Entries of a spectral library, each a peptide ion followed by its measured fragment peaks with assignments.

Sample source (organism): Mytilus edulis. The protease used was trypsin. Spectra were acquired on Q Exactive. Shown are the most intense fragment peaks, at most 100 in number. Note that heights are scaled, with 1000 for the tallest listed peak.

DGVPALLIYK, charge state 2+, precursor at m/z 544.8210
78.595 : 16
83.060 : 19
84.045 : 216
84.081 : 212 imm K-NH3
86.097 : 1000 imm L/I
88.039 : 38 a1+
88.745 : 17
91.054 : 28
101.071 : 105
102.055 : 143
102.308 : 20
110.071 : 189
120.081 : 542
129.065 : 26
129.102 : 270 y1-H2O+
130.086 : 109 y1-NH3+
136.075 : 512 imm Y
141.102 : 121
145.060 : 27 a2+
147.112 : 235 y1+
157.133 : 41
159.091 : 19
169.097 : 169
173.055 : 119 b2+
173.128 : 39
175.119 : 202
181.096 : 79
183.111 : 27
183.149 : 29
185.127 : 22
185.164 : 33
187.109 : 29
187.144 : 24
191.118 : 29
195.087 : 74
197.128 : 36
199.180 : 79
201.123 : 70
211.143 : 32
215.139 : 86
227.174 : 33
233.164 : 20
235.106 : 42
243.133 : 34
244.128 : 34 a3+
246.126 : 78
249.160 : 30
263.103 : 39
270.109 : 20
272.189 : 37
282.181 : 227 internal PAL
283.179 : 19
292.128 : 31
292.166 : 21 y2-H2O+
294.181 : 36
295.145 : 24
298.139 : 45
310.174 : 98 y2+
316.153 : 21
358.147 : 24
367.270 : 120
371.224 : 19
395.264 : 281 internal PALL
403.229 : 26
409.261 : 154 y7++
423.258 : 43 y3+
440.205 : 20
471.277 : 96
480.349 : 25
500.719 : 19
503.282 : 81
506.304 : 24
508.345 : 75 internal PALLI
528.790 : 133
529.285 : 28
536.340 : 40 y4+
560.791 : 41
562.273 : 28
578.322 : 114
588.239 : 20
610.325 : 87
634.863 : 26
645.365 : 24
649.424 : 103 y5+
691.363 : 25
716.294 : 30
720.462 : 44 y6+
730.391 : 25
817.515 : 208 y7+
822.332 : 22
827.438 : 101
845.328 : 65
917.465 : 20
942.459 : 40
959.842 : 24
Reliability: 99%

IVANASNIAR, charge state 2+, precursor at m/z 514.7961
72.081 : 239 imm V
74.060 : 53
84.045 : 104
84.081 : 240
86.096 : 1000 imm L/I
87.055 : 47 imm N
88.039 : 20
101.071 : 57
102.055 : 65
104.053 : 12
110.071 : 119
113.071 : 13
115.086 : 14
116.070 : 55
120.080 : 58
127.050 : 12
129.065 : 47
129.102 : 198
130.086 : 101
136.075 : 123
141.065 : 17
141.102 : 12
143.118 : 36 internal VA-CO
147.112 : 106
157.096 : 13
157.133 : 24
158.092 : 44 y1-NH3+
159.112 : 13
161.091 : 15
169.059 : 12
171.075 : 11
171.112 : 20 internal VA
173.128 : 76
175.119 : 160 y1+
183.147 : 14
185.092 : 12
185.164 : 642 a2+
185.181 : 21
186.086 : 51 internal AN
187.108 : 12
187.142 : 11
189.086 : 19
197.128 : 18
199.070 : 13
201.123 : 24
213.159 : 254 b2+
213.884 : 11
215.138 : 65
224.135 : 10
228.132 : 14 internal NI
229.128 : 14 y2-NH3+
240.098 : 15
240.133 : 21
243.133 : 11
244.074 : 16
246.155 : 18 y2+
246.179 : 19
255.107 : 13
257.123 : 44 internal ANA
284.198 : 13 b3+
315.168 : 14 internal SNI
340.782 : 10
353.217 : 11
385.168 : 18
389.167 : 11
420.742 : 25
456.318 : 23
458.201 : 14
473.283 : 73 y4+
480.254 : 13
481.241 : 11
526.267 : 12
532.741 : 12
554.257 : 13
560.313 : 148 y5+
571.271 : 18
577.312 : 22
578.308 : 55
605.292 : 12
626.791 : 14
631.352 : 142 y6+
672.309 : 14
682.456 : 13
683.457 : 18
728.370 : 22 y7-NH3+
737.370 : 19
743.424 : 55
745.391 : 220 y7+
799.407 : 84 y8-NH3+
800.399 : 16
816.429 : 940 y8+
827.393 : 21
915.505 : 89 y9+
916.496 : 16
976.873 : 12
Reliability: 99%

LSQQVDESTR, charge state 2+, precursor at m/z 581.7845
84.045 : 205 imm E-H2O
84.081 : 163
86.060 : 30
86.097 : 1000 imm L/I
93.309 : 21
101.071 : 257 imm Q
102.055 : 86 imm E
102.390 : 21
105.066 : 31
110.071 : 159
112.087 : 23 imm R-NH3
115.086 : 25
125.790 : 23
129.065 : 34
129.102 : 292
130.050 : 22
130.086 : 79
136.075 : 94
147.112 : 112
158.092 : 27 y1-NH3+
159.075 : 29
159.157 : 18
169.133 : 132
171.113 : 90
171.150 : 33
173.128 : 27 a2+
175.119 : 176 y1+
181.060 : 37
183.112 : 120 b2-H2O+
187.071 : 46
197.127 : 50
199.069 : 21
199.107 : 127
201.123 : 150 b2+
212.101 : 27
216.097 : 28
226.155 : 43
228.134 : 28
229.118 : 34
232.111 : 132
240.097 : 109
244.165 : 107
255.145 : 27
257.123 : 33
282.189 : 25
283.731 : 21
302.097 : 85
311.171 : 45 b3-H2O+
315.129 : 44
339.165 : 21
344.153 : 21 internal SQQ
363.197 : 120 y3+
379.231 : 27
411.232 : 141
412.241 : 23
457.241 : 26 b4+
472.723 : 120 y8-H2O++
478.246 : 89
487.215 : 88
492.240 : 184 y4+
533.264 : 23
542.249 : 24
542.733 : 37
548.276 : 32
607.267 : 285 y5+
656.296 : 88
672.330 : 28
706.334 : 260 y6+
714.326 : 31
757.835 : 39
759.361 : 345
779.340 : 42
815.850 : 47
817.363 : 107 y7-NH3+
834.396 : 271 y7+
836.365 : 338
858.428 : 137
900.391 : 27
903.344 : 76
945.425 : 31 y8-NH3+
962.452 : 85 y8+
973.426 : 195
1049.472 : 82
1101.480 : 89
Reliability: 90%